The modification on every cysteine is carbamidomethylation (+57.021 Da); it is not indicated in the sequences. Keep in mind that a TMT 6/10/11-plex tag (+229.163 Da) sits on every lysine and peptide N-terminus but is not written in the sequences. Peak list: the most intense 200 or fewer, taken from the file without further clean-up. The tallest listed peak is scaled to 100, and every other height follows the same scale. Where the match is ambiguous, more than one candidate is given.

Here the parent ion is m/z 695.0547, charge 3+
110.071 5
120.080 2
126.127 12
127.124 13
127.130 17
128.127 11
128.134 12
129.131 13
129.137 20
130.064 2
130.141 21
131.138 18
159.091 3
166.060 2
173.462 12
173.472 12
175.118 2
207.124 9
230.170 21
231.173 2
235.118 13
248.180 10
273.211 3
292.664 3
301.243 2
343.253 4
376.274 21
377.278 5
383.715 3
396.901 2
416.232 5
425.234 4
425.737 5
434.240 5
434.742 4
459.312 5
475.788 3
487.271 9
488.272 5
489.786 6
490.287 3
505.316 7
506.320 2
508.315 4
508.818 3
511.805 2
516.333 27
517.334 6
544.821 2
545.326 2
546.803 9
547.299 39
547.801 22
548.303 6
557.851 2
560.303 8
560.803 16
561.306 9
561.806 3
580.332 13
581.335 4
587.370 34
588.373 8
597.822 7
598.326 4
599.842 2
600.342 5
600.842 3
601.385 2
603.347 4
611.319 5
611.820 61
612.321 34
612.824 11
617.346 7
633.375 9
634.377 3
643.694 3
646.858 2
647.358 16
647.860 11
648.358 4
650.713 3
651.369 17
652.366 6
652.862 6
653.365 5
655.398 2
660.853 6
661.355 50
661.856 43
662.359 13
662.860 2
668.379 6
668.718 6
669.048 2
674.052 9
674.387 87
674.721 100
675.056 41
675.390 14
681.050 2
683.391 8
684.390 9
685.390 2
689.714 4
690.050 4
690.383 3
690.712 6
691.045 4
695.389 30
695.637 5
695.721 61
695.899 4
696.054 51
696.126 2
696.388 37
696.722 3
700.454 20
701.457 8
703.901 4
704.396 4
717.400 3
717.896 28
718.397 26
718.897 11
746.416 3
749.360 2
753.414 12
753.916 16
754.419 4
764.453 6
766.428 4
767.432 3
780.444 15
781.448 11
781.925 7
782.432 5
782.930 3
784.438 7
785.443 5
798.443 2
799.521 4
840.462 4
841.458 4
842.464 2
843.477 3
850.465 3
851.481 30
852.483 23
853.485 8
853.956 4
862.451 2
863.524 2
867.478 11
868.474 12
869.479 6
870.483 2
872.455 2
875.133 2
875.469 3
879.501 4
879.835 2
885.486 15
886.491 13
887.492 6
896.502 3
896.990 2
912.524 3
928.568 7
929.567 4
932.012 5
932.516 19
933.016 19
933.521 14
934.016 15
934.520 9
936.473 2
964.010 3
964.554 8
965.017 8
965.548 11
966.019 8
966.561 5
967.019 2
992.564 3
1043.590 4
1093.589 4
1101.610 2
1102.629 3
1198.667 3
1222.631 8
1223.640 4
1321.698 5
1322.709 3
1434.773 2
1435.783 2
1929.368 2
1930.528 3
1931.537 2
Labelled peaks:
- y5, 851.48
- y5 M+1, 852.48
- reporter ion, 130.14
- intact tag, 230.17
- y1, 376.27
- reporter ion, 129.14
- reporter ion, 131.14
- reporter ion, 127.13
- b7, 885.49
- y4, 780.44
- b7 M+1, 886.49
- reporter ion, 127.12
- reporter ion, 129.13
- reporter ion, 128.13
- reporter ion, 126.13
- b7-H2O M+1, 868.47
- b7-H2O, 867.48
- reporter ion, 128.13
- y4 M+1, 781.45
- y3, 633.38
- b3, 487.27
- b9++, 560.30
- y5 M+2, 853.49
- b5, 683.39
- b6, 784.44
- y2, 505.32
- b7-H2O M+2, 869.48
- b7 M+2, 887.49
- b2, 416.23
- b6 M+1, 785.44
- immonium H, 110.07
- b3 M+1, 488.27
- y1 M+1, 377.28
- b6-H2O, 766.43
- y8, 1198.67
- a1, 273.21
- y3 M+1, 634.38
- b6-H2O M+1, 767.43
- y8++, 599.84
- immonium F, 120.08
- intact tag M+1, 231.17
- a5, 655.40
- b7-H2O M+3, 870.48
- y2 M+1, 506.32
Assignment: ADAPVTTPHIAFQEK
Chance of being right: 99%
Alternative assignments: nothing close
Precursor mass error: -4.4 ppm | Backbone bonds with an ion: 11 of 14 | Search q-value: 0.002 | Protein match: GTPase-activating protein for-like protein (CTHT_0033600, G0S5U0) | Location: 300-314 | Organism: Chaetomium thermophilum | Residues whose order the peaks leave open: A1-D2, P4-V5, P8-H9

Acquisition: The sample was sourced from Thermochaetoides thermophila. Conditions of this sample: strain: CGMCC 3.17990; material: mycelium; medium: CCM medium; time: 3 days growth; temperature: 30, 50 and 55 °C mixed in one TMT set; fraction: 1. The enzyme used for digestion was trypsin. Instrument: Q Exactive Plus; fragmentation: HCD.